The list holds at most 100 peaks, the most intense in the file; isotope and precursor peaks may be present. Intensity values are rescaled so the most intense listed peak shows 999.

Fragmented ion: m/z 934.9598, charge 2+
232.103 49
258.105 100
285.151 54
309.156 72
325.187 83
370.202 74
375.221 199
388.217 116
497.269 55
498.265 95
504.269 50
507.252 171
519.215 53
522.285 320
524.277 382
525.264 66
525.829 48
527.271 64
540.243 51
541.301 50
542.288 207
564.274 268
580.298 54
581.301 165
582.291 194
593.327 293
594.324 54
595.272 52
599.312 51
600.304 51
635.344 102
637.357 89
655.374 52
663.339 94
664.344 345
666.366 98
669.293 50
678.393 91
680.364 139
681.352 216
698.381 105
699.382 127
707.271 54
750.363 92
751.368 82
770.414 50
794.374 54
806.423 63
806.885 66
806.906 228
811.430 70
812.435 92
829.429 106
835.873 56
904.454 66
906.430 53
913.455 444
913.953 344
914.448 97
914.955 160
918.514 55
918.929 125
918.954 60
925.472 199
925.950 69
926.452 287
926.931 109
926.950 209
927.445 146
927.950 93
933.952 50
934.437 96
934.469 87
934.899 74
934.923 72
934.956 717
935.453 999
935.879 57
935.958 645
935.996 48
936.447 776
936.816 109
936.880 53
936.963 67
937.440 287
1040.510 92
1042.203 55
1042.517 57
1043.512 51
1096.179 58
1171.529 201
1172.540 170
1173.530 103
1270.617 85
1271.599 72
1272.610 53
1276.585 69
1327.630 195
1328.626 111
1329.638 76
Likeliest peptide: EQLK(carb)GVMDNFAAFVEK
P(correct): 0.85
Competing matches: something unlisted (confidence 0.15)
Mods: carbamylation on K4
Monoisotopic mass: 1867.9138 Da
Error: -4.7 ppm
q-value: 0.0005
Order not fixed by the main ion series: E1-Q2, L3-K4, F10-A11, V14-K16
What each peak is: [(258.105, "b2+"), (375.221, "y3+"), (522.285, "y4+"), (524.277, "b4-H2O+"), (525.264, "b4-NH3+"), (542.288, "b4+"), (581.301, "b5-H2O+"), (582.291, "b5-NH3+"), (593.327, "y5+"), (599.312, "b5+"), (680.364, "b6-H2O+"), (681.352, "b6-NH3+"), (698.381, "b6+"), (806.423, "y14++"), (811.430, "y7+"), (829.429, "b7+"), (925.472, "y8+"), (925.950, "p-H2O++"), (926.452, "p-NH3++"), (926.950, "p-NH3++ isotope"), (927.445, "p-NH3++ 2nd isotope"), (927.950, "p-NH3++ 3rd isotope"), (934.956, "p++"), (935.453, "p++ isotope"), (935.958, "p++ 2nd isotope"), (1040.510, "y9+"), (1171.529, "y10+"), (1172.540, "y10+ isotope"), (1270.617, "y11+"), (1276.585, "b11+"), (1327.630, "y12+"), (1328.626, "y12+ isotope"), (1329.638, "y12+ 2nd isotope")]

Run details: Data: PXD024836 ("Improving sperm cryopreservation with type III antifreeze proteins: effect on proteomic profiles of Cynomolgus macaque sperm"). Digested with trypsin. Data were collected on timsTOF Pro.